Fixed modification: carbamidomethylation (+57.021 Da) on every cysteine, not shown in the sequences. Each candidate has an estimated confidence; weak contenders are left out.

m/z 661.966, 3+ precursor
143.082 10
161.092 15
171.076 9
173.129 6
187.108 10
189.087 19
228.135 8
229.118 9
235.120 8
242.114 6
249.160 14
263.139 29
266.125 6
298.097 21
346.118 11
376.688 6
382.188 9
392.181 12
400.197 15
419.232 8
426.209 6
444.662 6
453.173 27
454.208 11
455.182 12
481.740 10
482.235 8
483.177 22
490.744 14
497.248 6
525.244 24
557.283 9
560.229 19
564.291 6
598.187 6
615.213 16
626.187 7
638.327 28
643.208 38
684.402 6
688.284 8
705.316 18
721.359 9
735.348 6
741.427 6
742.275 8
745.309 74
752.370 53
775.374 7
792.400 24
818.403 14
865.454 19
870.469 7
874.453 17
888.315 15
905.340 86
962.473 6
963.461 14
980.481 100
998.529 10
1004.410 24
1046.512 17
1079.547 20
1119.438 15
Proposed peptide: STAGHALNLDVCGQCHPF (confident, 99%)
Molecular formula: C83H126N26O27S2
Theoretical neutral mass: 1982.8727 Da
Explained intensity: 73%
Source protein: Large ribosomal subunit protein bL31 (rpmE, Q7MYC6)
Protein positions: 26-43
Species: Photorhabdus laumondii
Peptide ends: one end was not made by the enzyme
Residues the ladder does not order: S1-T2, A3-H5, P17-F18
Peak assignments: 161.092: a2 | 171.076: b2-H2O | 189.087: b2 | 228.135: int. LN | 229.118: int. LD | 235.120: int. HP | 242.114: b3-H2O | 263.139: y2 | 266.125: int. AGH | 298.097: int. CH | 346.118: int. CGQ | 376.688: b8²⁺ | 382.188: y3-H2O | 400.197: y3 | 426.209: a5 | 444.662: y7-NH3²⁺ | 453.173: y7²⁺ | 454.208: b5 | 481.740: b10-H2O²⁺ | 482.235: b10-NH3²⁺ | 483.177: int. GQCH | 490.744: b10²⁺ | 497.248: a6 | 525.244: b6 | 560.229: y4 | 638.327: b7 | 688.284: y5 | 735.348: b8-NH3 | 745.309: y6 | 752.370: b8 | 865.454: b9 | 888.315: y7-NH3 | 905.340: y7 | 962.473: b10-H2O | 963.461: b10-NH3 | 980.481: b10 | 1004.410: y8 | 1079.547: b11 | 1119.438: y9

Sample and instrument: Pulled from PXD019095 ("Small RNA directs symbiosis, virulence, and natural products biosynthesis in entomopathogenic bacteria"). The sample was prepared from Photorhabdus laumondii. Protease for the digest: trypsin. MS/MS acquired on Q Exactive.